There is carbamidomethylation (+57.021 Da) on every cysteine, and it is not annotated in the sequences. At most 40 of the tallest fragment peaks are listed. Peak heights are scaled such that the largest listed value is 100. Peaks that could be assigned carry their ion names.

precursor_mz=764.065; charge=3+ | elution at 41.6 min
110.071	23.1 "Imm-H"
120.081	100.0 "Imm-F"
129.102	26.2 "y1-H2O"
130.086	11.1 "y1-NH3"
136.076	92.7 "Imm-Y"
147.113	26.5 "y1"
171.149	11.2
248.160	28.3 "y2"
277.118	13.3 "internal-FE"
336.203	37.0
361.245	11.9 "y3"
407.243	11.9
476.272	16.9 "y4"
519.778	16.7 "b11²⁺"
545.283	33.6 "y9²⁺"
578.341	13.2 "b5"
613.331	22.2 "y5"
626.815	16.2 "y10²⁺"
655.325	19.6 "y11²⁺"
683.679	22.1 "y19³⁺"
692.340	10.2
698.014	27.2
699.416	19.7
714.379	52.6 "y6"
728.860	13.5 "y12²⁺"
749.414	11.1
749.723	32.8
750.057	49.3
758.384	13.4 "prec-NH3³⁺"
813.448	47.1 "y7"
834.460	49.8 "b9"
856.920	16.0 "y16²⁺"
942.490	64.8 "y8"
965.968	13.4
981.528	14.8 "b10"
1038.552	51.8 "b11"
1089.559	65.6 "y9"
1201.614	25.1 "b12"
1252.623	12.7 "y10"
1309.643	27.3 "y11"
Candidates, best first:
- (carb)-VVHAKGAGAFGYFEVTHDITK (likely, 80%)
- VVHAK(carb)GAGAFGYFEVTHDITK (unlikely, 15%)
These differ only in where the modification sits.
From protein: Catalase (CAT, P04040)
Taxon: Homo sapiens
Neutral mass: 2289.173 Da

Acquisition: organism=Homo sapiens. Conditions of this sample: clinical group: histologically normal; time: adult; material: adrenal gland; extract: SDS-PAGE gel protein fractionation; method: gel fractionation, LTQ Orbitrap Velos; fraction: 05. Digestion protease: trypsin. The fragmentation method was HCD.